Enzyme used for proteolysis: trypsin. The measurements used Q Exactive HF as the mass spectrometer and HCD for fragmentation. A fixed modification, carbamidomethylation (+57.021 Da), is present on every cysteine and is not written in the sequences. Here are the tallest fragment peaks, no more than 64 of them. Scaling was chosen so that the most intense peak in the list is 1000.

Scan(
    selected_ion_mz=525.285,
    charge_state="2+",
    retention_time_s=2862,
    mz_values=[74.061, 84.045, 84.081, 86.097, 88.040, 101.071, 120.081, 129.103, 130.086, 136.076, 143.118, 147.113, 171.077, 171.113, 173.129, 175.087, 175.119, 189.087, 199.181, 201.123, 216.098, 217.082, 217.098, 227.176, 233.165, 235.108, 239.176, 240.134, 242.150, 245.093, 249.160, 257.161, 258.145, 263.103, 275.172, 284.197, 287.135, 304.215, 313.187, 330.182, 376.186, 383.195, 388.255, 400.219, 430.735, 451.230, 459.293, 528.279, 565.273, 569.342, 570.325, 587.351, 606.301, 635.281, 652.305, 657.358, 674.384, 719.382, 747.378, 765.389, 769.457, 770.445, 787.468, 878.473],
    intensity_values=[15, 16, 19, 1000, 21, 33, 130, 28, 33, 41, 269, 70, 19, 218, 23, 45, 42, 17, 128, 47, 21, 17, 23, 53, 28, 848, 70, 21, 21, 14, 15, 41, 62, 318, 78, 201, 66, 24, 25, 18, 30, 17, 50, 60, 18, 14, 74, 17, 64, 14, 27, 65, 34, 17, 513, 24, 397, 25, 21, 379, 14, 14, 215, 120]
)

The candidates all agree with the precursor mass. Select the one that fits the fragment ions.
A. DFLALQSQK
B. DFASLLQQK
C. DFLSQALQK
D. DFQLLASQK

Select C (DFLSQALQK). Looking at matched b and y ions, we get 6 for A, 4 for B, 9 for C and 4 for D.

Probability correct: 99%
Assignments:
84.045 → imm Q-NH3
84.081 → imm K-NH3
86.097 → imm L/I
88.040 → a1
101.071 → imm Q
120.081 → imm F
129.103 → y1-H2O
130.086 → y1-NH3
147.113 → y1
173.129 → int LS-CO
201.123 → int LS
216.098 → int SQ
235.108 → a2
242.150 → int LQ
245.093 → b2-H2O
257.161 → y2-H2O
258.145 → y2-NH3
263.103 → b2
275.172 → y2
287.135 → int SQA
313.187 → int QAL
376.186 → b3
388.255 → y3
400.219 → int LSQA
459.293 → y4
570.325 → y5-NH3
587.351 → y5
657.358 → y6-NH3
674.384 → y6
769.457 → y7-H2O
770.445 → y7-NH3
787.468 → y7